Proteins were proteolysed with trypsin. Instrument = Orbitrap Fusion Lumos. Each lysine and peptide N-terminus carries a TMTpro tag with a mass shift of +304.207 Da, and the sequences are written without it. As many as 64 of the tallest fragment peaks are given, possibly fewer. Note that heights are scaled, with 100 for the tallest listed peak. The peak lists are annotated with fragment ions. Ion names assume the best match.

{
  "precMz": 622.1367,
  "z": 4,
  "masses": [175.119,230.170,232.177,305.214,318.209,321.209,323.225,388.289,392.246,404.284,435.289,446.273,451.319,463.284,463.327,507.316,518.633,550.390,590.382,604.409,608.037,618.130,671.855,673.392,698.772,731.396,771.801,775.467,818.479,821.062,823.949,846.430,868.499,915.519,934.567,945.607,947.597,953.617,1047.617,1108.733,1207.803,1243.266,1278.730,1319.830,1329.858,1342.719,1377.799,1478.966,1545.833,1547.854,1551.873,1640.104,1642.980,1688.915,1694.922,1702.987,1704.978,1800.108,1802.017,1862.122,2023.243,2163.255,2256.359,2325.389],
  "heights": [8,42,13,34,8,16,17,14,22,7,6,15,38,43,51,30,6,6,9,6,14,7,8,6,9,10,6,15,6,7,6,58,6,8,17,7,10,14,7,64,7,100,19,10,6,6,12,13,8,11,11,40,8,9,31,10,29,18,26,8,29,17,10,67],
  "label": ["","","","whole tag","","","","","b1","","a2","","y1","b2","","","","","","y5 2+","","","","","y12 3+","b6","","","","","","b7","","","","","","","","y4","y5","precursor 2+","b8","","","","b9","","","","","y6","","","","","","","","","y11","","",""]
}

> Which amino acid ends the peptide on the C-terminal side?
K, lysine.

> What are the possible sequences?
1. SAPGGGN[+0.9840]KVPQKK [high]

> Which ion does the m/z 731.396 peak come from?
What appears at m/z 731.396 is b6, namely the first 6 residues (SAPGGG), charge 1+.